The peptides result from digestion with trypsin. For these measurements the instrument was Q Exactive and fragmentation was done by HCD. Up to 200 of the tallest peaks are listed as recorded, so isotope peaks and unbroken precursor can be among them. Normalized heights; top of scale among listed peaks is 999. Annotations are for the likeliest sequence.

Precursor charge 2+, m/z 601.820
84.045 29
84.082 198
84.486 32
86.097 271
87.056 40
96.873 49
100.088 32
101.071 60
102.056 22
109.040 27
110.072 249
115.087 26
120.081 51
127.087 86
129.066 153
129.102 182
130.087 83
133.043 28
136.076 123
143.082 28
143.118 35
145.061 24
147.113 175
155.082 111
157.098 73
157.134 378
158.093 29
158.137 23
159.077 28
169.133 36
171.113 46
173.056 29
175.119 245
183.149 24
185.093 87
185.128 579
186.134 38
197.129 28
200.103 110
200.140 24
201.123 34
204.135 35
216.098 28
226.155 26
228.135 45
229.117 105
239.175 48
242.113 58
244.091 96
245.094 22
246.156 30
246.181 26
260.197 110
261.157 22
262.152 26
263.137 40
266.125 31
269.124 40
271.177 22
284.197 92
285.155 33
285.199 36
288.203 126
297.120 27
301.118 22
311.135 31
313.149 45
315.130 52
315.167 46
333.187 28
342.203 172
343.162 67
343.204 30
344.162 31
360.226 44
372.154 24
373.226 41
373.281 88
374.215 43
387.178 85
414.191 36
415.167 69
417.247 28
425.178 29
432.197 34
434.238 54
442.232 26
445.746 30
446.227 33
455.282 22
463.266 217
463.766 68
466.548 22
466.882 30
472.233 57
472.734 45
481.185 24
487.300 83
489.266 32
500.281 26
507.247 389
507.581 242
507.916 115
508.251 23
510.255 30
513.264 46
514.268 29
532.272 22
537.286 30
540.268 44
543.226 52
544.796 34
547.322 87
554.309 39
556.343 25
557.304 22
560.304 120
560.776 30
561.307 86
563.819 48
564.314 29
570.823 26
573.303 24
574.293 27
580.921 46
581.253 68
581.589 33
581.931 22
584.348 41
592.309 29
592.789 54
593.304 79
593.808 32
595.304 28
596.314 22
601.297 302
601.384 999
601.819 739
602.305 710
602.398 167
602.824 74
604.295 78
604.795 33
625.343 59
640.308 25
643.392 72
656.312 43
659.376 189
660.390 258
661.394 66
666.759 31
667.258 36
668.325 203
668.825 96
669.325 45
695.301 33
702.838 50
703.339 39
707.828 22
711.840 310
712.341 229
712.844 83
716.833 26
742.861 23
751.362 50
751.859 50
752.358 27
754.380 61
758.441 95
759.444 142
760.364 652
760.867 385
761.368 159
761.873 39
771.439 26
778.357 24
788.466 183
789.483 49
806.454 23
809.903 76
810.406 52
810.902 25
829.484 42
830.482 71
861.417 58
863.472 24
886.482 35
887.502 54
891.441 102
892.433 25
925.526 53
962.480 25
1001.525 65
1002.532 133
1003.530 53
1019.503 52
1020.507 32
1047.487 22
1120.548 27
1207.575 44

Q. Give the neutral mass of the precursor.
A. By the relation M = (m/z − 1.00728) × 2, M is 1201.625 Da.

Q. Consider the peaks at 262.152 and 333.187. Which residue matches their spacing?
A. Gap of 71.035 observed, consistent with residue mass 71.037 for alanine (A).

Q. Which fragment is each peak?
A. 175.12 y1+ +R, 262.15 y2+ +S, 333.19 y3+ +A, 434.24 y4+ +T, 547.32 y5+ +L, 788.47 y7+ +QL, 925.53 y8+ +H, 463.27 y8++, 544.80 y9++ +Y, 573.30 y10++ +G, 415.17 b4+, 543.23 b5+ +Q, 656.31 b6+ +L, 158.09 y1-NH3+, 771.44 y7-NH3+, 87.06 a2+, 387.18 a4+, 593.30 prec-NH3++, 601.82 prec++, 84.05 Imm-Q-NH3, 86.10 Imm-L/I, 101.07 Imm-Q, 110.07 Imm-H, 136.08 Imm-Y, 463.77 y8++ iso1, 593.81 prec-NH3++ iso1

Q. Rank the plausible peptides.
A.
- GGYHQLLTASR: firm
Further peaks fit a co-eluting peptide: AIVPSGASTGAHEAHELR, charge 3, m/z 601.64; its peaks: 185.13 b2+, 284.20 b3+, 288.20 y2+, 417.25 y3+, 554.31 y4+, 625.34 y5+, 754.38 y6+, 891.44 y7+, 962.48 y8+, 1019.50 y9+, 1120.55 y10+